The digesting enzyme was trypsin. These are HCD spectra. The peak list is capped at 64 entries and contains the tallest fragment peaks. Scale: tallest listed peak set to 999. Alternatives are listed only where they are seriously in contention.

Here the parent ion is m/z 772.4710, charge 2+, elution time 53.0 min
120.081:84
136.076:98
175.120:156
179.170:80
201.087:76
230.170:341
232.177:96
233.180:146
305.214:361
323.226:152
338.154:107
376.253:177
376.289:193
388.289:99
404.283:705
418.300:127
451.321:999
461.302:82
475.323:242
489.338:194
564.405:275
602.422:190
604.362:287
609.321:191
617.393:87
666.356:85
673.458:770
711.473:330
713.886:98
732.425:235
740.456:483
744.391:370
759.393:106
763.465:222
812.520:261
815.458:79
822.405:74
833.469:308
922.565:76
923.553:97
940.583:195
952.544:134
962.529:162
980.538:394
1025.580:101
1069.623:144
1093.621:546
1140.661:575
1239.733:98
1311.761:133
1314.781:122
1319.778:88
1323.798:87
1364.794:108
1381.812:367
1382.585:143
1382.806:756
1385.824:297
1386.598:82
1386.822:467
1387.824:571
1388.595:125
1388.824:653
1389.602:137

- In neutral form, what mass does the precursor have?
  1542.927 Da; that is (m/z − 1.00728) times 2.

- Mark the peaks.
  451.32 (y1), 564.41 (y2), 711.47 (y3), 812.52 (y4), 940.58 (y5), 1069.62 (y6), 1140.66 (y7), 404.28 (b1), 475.32 (b2), 604.36 (b3), 732.43 (b4), 833.47 (b5), 980.54 (b6), 1093.62 (b7), 922.57 (y5-H2O), 923.55 (y5-NH3), 815.46 (b5-H2O), 962.53 (b6-H2O), 376.29 (a1), 952.54 (a6), 763.47 (precursor-H2O²⁺), 201.09 (internal-AE), 120.08 (imm(F)), 305.21 (intact tag)

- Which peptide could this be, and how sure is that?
  [TMTpro]-VAEQTFIK[TMTpro] [99%]

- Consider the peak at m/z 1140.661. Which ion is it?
  Assignment for m/z 1140.661: y7, i.e. the last 7 residues (AEQTFIK), charge 1+.